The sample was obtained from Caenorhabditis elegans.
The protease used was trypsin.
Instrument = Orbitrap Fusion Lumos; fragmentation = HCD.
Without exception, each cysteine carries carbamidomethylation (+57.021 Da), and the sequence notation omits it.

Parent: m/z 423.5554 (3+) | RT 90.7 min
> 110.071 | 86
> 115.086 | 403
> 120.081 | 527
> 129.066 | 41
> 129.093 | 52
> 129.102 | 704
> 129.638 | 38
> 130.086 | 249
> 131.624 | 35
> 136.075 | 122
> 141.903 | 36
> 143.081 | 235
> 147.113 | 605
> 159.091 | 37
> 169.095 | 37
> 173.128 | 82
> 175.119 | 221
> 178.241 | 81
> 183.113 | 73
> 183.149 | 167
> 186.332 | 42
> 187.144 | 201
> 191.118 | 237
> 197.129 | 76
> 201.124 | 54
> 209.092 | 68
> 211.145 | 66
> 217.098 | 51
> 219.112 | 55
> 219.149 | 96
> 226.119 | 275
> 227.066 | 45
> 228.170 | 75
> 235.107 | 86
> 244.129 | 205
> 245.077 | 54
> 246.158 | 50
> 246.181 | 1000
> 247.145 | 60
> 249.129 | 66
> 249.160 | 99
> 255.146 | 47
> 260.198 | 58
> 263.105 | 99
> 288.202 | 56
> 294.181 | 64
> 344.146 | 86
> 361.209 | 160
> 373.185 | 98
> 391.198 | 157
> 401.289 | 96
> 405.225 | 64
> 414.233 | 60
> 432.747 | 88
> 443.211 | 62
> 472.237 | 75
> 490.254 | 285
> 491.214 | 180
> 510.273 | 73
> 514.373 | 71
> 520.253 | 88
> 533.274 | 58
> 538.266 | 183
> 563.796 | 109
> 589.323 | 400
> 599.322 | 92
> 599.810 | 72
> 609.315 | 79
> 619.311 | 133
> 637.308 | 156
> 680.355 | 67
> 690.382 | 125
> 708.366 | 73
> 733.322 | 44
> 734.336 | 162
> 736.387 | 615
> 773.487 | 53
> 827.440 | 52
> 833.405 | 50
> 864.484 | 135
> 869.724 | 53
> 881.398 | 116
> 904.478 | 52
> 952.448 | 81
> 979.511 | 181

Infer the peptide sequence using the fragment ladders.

Precursor: m/z 423.5554; charge: 3+; neutral mass: 1267.644 Da.

From a start of water plus a proton (19.018), the y ions read from the C-terminal end:
y1 147.113: +128.095 = K
y2 246.181: +99.068 = V
y3 361.209: +115.028 = D
y4 490.254: +129.045 = E
y5 589.323: +99.069 = V
y6 736.387: +147.064 = F
y7 864.484: +128.097 = K
y8 979.511: +115.027 = D
The gap from the last y ion to the whole peptide (MH+) is 289.14, which corresponds to a stretch of undetermined residues

b series | from N-terminus | start H+ (1.007):
b2 143.081: +142.074 = a gap consistent with A + A
b ion 533.274: +390.193 = a stretch of undetermined residues

The complement of y 979.511 lies 147.07 from b 143.081: F

Reading, N- to C-terminus: <gap 142.074>FDKFVEDVK (unresolved stretches are given as masses).

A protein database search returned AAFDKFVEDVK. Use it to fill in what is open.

142.074 Da is AA, whose residues add up to 142.074.
Total: 1267.645 Da calculated, 1267.644 Da from the precursor.

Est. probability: 0.99
Labelled peaks:
mz,ion
115.086,a2
120.081,imm F
129.102,y1-H2O
130.086,y1-NH3
143.081,b2
147.113,y1
191.118,int AF-CO
219.112,int AF
219.149,int FV-CO
227.066,int ED-H2O
228.170,y2-H2O
235.107,int FD-CO
244.129,int DK
245.077,int ED
246.181,y2
247.145,int FV
263.105,int FD
344.146,int VED
361.209,y3
391.198,int FDK
432.747,y7(2+)
472.237,y4-H2O
490.254,y4
491.214,int FVED
533.274,b5
538.266,int FDKF
563.796,y9(2+)
589.323,y5
599.322,y10(2+)
736.387,y6
864.484,y7
979.511,y8